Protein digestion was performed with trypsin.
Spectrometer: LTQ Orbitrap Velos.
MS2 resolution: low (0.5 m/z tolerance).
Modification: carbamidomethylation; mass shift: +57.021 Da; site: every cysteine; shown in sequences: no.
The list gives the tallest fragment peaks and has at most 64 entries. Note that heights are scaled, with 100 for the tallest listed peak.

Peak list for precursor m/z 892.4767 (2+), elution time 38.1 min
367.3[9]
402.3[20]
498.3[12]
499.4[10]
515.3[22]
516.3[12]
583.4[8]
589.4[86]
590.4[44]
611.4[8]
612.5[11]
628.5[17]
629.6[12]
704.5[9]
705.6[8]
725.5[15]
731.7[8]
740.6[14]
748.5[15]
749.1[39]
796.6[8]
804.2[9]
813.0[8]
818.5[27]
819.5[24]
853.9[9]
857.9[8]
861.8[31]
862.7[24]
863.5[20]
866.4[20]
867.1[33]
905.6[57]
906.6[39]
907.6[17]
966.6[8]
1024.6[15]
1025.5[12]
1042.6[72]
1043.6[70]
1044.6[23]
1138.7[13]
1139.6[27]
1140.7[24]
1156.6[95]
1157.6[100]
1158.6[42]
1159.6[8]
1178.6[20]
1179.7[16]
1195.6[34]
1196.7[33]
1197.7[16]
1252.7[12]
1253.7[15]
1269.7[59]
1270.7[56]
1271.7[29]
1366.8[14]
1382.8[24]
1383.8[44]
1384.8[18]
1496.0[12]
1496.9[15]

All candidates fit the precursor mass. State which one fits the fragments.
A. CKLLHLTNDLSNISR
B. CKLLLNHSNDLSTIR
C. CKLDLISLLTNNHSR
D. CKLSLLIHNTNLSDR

B. Series b and y, matched ions: 9 for A, 17 for B, 6 for C and 8 for D.

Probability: 99%
What each peak is:
402.3,b3
498.3,b4-NH3
515.3,b4
589.4,y5
590.4,y5 iso1
611.4,b5-NH3
628.5,b5
704.5,y6
725.5,b6-NH3
748.5,y13++
818.5,y7
905.6,y8
906.6,y8 iso1
966.6,b8
1042.6,y9
1139.6,y10-NH3
1140.7,y10-NH3 iso1
1156.6,y10
1178.6,b10-NH3
1179.7,b10-NH3 iso1
1195.6,b10
1196.7,b10 iso1
1269.7,y11
1270.7,y11 iso1
1382.8,y12
1496.9,b13